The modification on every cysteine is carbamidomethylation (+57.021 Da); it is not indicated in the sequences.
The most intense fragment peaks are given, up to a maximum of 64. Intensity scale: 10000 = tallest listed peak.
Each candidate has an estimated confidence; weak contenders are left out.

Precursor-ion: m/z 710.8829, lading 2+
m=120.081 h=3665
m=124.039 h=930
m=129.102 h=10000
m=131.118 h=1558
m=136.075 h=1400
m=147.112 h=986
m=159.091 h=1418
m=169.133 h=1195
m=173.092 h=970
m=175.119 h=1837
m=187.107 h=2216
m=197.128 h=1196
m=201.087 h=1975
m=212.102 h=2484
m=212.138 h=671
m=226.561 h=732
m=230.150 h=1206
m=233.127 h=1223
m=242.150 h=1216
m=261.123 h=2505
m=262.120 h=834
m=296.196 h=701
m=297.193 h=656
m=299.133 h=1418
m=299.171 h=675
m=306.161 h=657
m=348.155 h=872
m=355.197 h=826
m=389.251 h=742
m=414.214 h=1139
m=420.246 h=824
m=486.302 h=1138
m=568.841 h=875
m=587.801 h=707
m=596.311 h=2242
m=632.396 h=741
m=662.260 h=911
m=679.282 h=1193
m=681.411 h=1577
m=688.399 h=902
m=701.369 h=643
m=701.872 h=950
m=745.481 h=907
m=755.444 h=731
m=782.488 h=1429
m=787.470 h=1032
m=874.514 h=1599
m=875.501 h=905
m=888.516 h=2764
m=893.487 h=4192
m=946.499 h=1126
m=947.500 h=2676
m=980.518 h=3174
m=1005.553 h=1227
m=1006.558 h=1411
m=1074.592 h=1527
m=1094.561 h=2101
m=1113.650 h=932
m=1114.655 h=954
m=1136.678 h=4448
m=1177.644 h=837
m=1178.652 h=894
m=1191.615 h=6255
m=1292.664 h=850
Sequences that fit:
1. KTPNSPDFFVIR | 0.99
Modified residues: none
Formula: C66H101N17O18
Precursor mass error: +0.1 ppm
Matched intensity: 30%
Bond coverage: 7 of 11
Source protein: Sugar kinase, ribokinase (Ferpe_0507, H9UAV2)
Location: 97-108
Protein's organism: Fervidobacterium pennivorans
Precursor neutral mass: 1419.751 Da
Order not fixed by the main ion series: P6-D7, F8-I11
Fragment assignments: {"F immonium": 120.08, "y1": 175.12, "b2-H2O": 212.14, "b2": 230.15, "int. PNS": 299.13, "y10-NH3 2+": 587.80, "y10 2+": 596.31, "y5": 681.41, "precursor-H2O 2+": 701.87, "y7": 893.49, "y8": 980.52, "y9": 1094.56, "y10": 1191.62, "y11": 1292.66}
Probable co-eluting peptide: IQGM[Oxidation]DIIIVTTAK (2+), giving y1 147.11, b2 242.15, b3 299.17, y4 420.25, y6 632.40, y7 745.48, y11 1177.64

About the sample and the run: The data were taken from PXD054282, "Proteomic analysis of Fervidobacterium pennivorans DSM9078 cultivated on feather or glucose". Material from Fervidobacterium pennivorans DSM 9078 was analysed. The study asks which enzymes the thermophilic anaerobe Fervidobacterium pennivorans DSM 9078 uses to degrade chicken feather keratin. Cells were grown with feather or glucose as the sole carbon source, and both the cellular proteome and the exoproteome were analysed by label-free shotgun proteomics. Conditions of this sample: strain: DSM 9078; genome: CP003260. Protease for the digest: trypsin. These spectra were measured on Orbitrap Exploris 480.